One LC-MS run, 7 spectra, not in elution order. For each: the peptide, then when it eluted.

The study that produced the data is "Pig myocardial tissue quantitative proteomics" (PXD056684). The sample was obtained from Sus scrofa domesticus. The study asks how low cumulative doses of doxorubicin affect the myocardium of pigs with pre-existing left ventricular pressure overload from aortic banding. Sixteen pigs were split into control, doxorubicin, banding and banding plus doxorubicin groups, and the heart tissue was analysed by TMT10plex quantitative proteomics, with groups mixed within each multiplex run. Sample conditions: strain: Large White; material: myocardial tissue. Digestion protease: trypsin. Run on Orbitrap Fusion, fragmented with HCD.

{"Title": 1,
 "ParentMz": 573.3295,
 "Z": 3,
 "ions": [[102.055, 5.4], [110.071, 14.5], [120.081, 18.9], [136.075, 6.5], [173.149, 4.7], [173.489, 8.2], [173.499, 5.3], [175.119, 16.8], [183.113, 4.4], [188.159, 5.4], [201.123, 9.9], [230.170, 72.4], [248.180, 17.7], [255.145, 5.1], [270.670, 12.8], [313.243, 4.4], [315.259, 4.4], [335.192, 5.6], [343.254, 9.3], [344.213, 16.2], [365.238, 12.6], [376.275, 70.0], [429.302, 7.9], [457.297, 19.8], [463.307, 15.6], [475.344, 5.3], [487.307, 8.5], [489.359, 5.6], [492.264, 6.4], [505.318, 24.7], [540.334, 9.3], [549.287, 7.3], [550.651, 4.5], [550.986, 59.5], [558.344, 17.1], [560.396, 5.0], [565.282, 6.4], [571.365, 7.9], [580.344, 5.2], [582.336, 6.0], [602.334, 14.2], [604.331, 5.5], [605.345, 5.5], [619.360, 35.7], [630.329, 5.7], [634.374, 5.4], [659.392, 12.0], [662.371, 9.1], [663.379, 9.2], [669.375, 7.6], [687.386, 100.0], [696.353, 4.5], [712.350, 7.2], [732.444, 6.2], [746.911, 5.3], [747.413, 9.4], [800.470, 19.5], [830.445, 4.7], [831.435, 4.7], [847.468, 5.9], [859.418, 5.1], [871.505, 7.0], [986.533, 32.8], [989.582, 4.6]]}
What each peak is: y1 +K[+229.1629] (376.275), y2 +Q[+0.9840] (505.318), y3 +N (619.360), y4 +L (732.444), y5 +D (847.468), b1 +[+229.1629]-N (344.213), b2 +I (457.297), b3 +T (558.344), b4 +E (687.386), b5 +I (800.470), b6 +A (871.505), b7 +D (986.533), y2-H2O (487.307), y3-NH3 (602.334), y5-NH3 (830.445), b3-H2O (540.334), b4-H2O (669.375), a2 (429.302), a4 (659.392), immonium E (102.055), cleaved tag (230.170)
Top candidate: [+229.1629]-NITEIADLNQ[+0.9840]K[+229.1629]
Match probability: 98%
RT (min): 120.6

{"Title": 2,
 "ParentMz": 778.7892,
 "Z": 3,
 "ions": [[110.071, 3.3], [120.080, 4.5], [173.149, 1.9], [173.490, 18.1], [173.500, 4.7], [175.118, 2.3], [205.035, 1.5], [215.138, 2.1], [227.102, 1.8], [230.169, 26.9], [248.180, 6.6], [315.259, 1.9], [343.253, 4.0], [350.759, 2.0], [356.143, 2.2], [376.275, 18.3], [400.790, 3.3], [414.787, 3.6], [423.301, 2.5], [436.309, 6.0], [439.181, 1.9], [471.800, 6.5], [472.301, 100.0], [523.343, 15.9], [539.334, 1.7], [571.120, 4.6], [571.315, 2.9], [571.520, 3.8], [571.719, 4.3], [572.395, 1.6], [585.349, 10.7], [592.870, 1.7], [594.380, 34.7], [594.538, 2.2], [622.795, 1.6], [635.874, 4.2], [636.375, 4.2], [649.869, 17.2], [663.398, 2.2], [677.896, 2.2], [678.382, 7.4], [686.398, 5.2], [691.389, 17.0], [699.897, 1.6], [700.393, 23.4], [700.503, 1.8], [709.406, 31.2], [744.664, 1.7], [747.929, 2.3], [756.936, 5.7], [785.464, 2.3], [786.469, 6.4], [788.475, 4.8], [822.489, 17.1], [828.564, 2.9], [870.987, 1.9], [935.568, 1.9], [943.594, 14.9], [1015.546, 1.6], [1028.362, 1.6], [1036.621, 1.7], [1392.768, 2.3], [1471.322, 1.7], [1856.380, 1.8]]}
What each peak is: y1 +K[+229.1629] (376.275), y2 +F (523.343), y3 +A (594.380), y4 +N[+0.9840] (709.406), y5 +L (822.489), y6 +I (935.568), y7 +T (1036.621), b1 +[+229.1629]-L (343.253), b2 +K[+229.1629] (700.503), b2++ (350.759), b4 +GA (828.564), b4++ (414.787), b5 +D (943.594), b5++ (472.301), b7++ +PE (585.349), b8++ +E (649.869), b9++ +T (700.393), b10++ +I (756.936), b12++ +LN[+0.9840] (870.987), b9-H2O++ (691.389), b10-H2O++ (747.929), a1 (315.259), int(TI) (215.138), int(PE) (227.102), int(PEE) (356.143), immonium F (120.080), cleaved tag (230.169)
Top candidate: [+229.1629]-LK[+229.1629]GADPEETILN[+0.9840]AFK[+229.1629]
Match probability: 99%
RT (min): 144.9

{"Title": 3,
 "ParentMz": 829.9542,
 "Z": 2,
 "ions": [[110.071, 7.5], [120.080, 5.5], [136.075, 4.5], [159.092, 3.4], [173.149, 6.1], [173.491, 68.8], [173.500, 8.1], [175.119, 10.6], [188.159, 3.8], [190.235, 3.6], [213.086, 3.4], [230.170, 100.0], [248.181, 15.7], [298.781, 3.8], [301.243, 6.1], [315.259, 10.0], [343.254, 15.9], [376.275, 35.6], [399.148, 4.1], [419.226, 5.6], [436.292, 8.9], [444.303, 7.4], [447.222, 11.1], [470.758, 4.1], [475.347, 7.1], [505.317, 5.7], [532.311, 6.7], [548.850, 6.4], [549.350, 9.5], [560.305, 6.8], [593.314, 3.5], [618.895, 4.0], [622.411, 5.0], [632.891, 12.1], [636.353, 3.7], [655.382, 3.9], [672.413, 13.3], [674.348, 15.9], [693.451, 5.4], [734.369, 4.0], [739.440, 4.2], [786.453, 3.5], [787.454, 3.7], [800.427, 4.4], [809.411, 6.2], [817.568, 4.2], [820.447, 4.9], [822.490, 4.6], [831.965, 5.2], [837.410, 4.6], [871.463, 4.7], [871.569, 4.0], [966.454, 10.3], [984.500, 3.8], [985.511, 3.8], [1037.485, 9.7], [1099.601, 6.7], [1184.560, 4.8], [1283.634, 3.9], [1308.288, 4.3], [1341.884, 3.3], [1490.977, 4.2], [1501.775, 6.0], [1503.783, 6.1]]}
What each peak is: y1 +K[+229.1629] (376.275), y2 +V (475.347), y3 +F (622.411), y4 +A (693.451), y5 +E (822.490), y7 +NY (1099.601), b2 +[+229.1629]-GC[+57.0215] (447.222), b3 +I (560.305), b4 +N (674.348), b5 +Y (837.410), b6 +E (966.454), b7 +A (1037.485), b8 +F (1184.560), b9 +V (1283.634), a2 (419.226), a3 (532.311), a5 (809.411), immonium F (120.080), immonium Y (136.075), cleaved tag (230.170)
Top candidate: [+229.1629]-GC[+57.0215]INYEAFVK[+229.1629]
Match probability: 99%
RT (min): 120.9

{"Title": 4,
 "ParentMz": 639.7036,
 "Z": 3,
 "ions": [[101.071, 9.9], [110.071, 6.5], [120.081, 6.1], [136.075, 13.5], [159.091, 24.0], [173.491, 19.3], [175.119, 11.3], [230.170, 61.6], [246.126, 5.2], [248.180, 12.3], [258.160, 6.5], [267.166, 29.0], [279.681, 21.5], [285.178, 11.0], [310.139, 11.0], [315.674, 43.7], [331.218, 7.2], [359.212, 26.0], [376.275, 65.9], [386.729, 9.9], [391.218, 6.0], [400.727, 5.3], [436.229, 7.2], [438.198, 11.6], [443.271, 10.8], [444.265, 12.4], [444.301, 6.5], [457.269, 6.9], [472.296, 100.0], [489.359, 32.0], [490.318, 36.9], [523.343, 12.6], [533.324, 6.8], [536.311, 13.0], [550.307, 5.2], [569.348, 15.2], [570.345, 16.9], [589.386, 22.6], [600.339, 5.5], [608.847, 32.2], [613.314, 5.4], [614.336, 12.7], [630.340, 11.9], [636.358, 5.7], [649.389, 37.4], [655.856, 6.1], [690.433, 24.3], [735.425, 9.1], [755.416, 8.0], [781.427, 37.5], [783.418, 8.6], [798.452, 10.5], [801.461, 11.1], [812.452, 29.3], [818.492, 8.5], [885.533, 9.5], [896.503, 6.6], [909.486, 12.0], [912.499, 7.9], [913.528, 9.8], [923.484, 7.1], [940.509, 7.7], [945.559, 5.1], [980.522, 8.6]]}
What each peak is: y1 +K[+229.1629] (376.275), y2 +N (490.318), y3 +V (589.386), y4 +T (690.433), y5 +Q (818.492), b1 +[+229.1629]-E (359.212), b2++ +R (258.160), b3 +N[+0.9840] (630.340), b3++ (315.674), b5++ +GI (400.727), b6 +L (913.528), b6++ (457.269), b7++ +W (550.307), b8++ +Q (614.336), y5-NH3 (801.461), b3-NH3 (613.314), b5-NH3 (783.418), b6-NH3 (896.503), b9-H2O++ (655.856), a1 (331.218), a6 (885.533), immonium Q (101.071), immonium W (159.091), cleaved tag (230.170)
Top candidate: [+229.1629]-ERN[+0.9840]GILWQTVNK[+229.1629]
Match probability: 99%
RT (min): 93.3

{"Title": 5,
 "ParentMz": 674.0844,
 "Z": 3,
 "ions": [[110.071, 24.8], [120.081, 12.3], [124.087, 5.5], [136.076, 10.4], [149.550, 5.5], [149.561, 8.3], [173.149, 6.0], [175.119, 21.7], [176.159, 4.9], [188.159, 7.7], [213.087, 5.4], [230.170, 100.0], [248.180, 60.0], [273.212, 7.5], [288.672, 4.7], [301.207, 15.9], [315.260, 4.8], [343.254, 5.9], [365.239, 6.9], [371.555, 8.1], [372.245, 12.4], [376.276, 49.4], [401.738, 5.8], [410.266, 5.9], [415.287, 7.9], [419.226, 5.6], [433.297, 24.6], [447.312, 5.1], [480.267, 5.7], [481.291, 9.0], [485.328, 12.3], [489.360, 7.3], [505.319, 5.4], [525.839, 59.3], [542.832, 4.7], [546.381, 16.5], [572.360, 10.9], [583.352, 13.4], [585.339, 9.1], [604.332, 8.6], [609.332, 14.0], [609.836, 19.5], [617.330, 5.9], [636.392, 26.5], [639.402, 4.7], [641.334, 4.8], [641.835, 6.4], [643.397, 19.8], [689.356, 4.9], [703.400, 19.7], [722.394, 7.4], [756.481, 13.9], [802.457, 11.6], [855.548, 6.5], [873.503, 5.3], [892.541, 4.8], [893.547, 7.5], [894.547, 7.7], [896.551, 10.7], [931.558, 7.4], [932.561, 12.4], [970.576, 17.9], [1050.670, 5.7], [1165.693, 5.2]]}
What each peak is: y1 +K[+229.1629] (376.276), y3 +PY (636.392), y5 +GK[+229.1629] (1050.670), y5++ (525.839), y6 +N[+0.9840] (1165.693), y6++ (583.352), b1 +[+229.1629]-A (301.207), b2 +A (372.245), b3 +L (485.328), b4 +S (572.360), b5 +A (643.397), b6 +L (756.481), b7 +V (855.548), b8 +N[+0.9840] (970.576), a1 (273.212), immonium Y (136.076), cleaved tag (230.170)
Top candidate: [+229.1629]-AALSALVN[+0.9840]GK[+229.1629]PYK[+229.1629]
Match probability: 99%
RT (min): 109.9

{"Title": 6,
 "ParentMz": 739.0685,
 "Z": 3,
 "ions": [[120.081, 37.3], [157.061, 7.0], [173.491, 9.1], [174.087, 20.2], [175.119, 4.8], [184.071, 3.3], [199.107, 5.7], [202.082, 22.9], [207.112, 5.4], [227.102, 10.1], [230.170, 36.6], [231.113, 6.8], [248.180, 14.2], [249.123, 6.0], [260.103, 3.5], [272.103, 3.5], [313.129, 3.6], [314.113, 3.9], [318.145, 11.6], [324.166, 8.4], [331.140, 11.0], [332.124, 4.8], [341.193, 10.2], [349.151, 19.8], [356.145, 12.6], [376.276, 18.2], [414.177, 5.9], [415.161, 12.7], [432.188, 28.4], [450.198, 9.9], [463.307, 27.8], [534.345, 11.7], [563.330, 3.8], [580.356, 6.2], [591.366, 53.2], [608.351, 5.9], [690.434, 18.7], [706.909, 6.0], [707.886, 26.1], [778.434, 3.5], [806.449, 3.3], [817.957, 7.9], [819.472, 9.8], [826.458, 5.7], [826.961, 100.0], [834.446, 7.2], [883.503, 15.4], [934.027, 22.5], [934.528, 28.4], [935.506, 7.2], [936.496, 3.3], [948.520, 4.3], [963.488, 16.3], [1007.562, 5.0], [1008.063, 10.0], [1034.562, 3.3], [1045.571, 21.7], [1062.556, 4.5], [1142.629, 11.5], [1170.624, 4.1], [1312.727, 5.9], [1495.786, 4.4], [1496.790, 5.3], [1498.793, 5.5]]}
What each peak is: y1 +K[+229.1629] (376.276), y2 +S (463.307), y3 +A (534.345), y4 +G (591.366), y5 +V (690.434), y6 +E (819.472), y7 +E (948.520), y8 +P (1045.571), y11 +PGI (1312.727), y13++ +SR (778.434), y14++ +P (826.961), y15++ +I (883.503), y16++ +T (934.027), y17++ +F (1007.562), b2 +NS (202.082), b3 +F (349.151), b4 +T (450.198), b11 (1170.624), y14-H2O++ (817.957), b2-H2O (184.071), b3-H2O (331.140), b3-NH3 (332.124), b4-H2O (432.188), a2 (174.087), a11 (1142.629), int(PE-CO) (199.107), int(PE) (227.102), int(FT-H2O) (231.113), int(FT) (249.123), int(PSR) (341.193), int(PEE) (356.145), int(PSRPGI) (608.351), immonium F (120.081), cleaved tag (230.170), y16++ isotope (934.528), y17++ isotope (1008.063)
Top candidate: NSFTIPSRPGIPEEVGASK[+229.1629]
Match probability: 99%
RT (min): 90.4

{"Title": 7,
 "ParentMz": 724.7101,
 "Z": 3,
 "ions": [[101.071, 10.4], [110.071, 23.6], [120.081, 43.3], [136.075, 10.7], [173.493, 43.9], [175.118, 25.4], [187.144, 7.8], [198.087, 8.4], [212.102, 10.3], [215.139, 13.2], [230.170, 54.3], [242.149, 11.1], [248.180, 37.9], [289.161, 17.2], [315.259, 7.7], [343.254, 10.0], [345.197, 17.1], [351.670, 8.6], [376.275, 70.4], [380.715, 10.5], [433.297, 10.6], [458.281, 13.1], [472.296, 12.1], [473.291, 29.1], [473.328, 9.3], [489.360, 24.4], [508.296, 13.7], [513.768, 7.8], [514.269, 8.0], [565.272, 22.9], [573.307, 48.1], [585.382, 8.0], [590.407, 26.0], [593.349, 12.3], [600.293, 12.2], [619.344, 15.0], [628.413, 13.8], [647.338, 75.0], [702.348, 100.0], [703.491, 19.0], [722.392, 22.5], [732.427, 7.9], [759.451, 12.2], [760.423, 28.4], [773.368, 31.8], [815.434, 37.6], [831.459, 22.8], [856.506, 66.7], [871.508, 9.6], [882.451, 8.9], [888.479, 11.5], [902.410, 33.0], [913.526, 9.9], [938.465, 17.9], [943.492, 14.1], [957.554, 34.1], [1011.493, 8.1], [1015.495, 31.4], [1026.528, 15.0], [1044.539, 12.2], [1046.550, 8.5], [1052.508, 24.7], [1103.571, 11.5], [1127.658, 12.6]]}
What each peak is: y1 +R (175.118), y2 +N (289.161), y4 +FE (565.272), y5++ +H (351.670), y6 +A (773.368), y7 +E (902.410), y8 +I (1015.495), b1 +[+229.1629]-D (345.197), b2 +L (458.281), b3 +N[+0.9840] (573.307), b4 +E (702.348), b5 +L (815.434), b6 +Q (943.492), b7 +T (1044.539), b7-H2O (1026.528), immonium Q (101.071), immonium H (110.071), immonium F (120.081), cleaved tag (230.170)
Top candidate: [+229.1629]-DLN[+0.9840]ELQTLIEAHFENR
Match probability: 99%
RT (min): 194.7